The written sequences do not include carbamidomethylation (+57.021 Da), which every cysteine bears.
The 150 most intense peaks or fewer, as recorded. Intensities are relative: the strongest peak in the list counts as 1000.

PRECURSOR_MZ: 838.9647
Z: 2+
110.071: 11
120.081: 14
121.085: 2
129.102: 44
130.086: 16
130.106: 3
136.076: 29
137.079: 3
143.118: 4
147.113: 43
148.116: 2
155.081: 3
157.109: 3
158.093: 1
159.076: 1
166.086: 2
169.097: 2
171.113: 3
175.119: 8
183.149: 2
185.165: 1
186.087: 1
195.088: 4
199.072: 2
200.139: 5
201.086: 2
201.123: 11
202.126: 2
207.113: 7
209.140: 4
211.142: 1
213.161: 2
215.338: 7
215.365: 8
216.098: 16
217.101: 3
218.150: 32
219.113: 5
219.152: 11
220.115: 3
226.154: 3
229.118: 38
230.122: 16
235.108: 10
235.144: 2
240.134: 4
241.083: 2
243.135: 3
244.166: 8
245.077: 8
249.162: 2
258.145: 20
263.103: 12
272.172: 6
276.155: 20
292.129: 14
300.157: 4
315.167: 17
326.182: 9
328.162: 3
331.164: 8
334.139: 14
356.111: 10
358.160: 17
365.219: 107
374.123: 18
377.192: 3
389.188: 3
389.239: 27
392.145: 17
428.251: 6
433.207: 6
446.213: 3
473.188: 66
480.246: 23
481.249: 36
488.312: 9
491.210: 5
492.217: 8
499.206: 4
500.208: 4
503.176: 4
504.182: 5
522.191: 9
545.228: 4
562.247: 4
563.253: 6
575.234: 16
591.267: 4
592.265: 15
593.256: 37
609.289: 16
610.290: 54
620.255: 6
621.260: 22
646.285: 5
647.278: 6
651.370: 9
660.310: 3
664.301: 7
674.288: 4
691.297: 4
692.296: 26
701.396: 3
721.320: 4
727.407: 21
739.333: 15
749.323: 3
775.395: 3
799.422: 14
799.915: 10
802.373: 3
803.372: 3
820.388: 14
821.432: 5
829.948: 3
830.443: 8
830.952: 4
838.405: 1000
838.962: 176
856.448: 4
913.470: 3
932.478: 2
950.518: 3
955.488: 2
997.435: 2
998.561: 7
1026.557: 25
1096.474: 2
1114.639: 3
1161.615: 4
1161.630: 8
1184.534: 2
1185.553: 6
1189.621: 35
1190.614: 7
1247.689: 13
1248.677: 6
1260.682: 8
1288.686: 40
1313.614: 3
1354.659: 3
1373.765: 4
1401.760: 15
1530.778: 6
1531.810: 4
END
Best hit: RKEVVDEGIYVLEK
How sure: near certain, 99%
Precursor error: +0.2 ppm
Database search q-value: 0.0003
Protein's organism: Brachypodium distachyon
Precursor neutral mass: 1675.915 Da
Order not shown by the fragments: R1-D6
Fragment annotation: 129.102 -> y1-H2O+; 130.086 -> y1-NH3+; 130.106 -> y1-H2O+ iso1; 136.076 -> imm. Y; 137.079 -> imm. Y iso1; 147.113 -> y1+; 148.116 -> y1+ iso1; 258.145 -> y2-H2O+; 276.155 -> y2+; 300.157 -> int. EGI; 389.239 -> y3+; 488.312 -> y4+; 651.370 -> y5+; 701.396 -> b12++; 727.407 -> b6+; 830.443 -> prec-NH3++; 838.962 -> prec++; 856.448 -> b7+; 913.470 -> b8+; 950.518 -> y8+; 998.561 -> a9+; 1026.557 -> b9+; 1161.630 -> a10+; 1189.621 -> b10+; 1190.614 -> b10+ iso1; 1288.686 -> b11+; 1401.760 -> b12+

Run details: The sample analysed here came from Brachypodium distachyon. Experimental condition: material: leaf; health: healthy; extract: co-immunoprecipitation eluate, in-gel trypsin digest. The proteins had been digested by trypsin. The measurements were made on Q Exactive HF. Where isotope peaks gave a fragment's charge, it was converted to its singly charged m/z.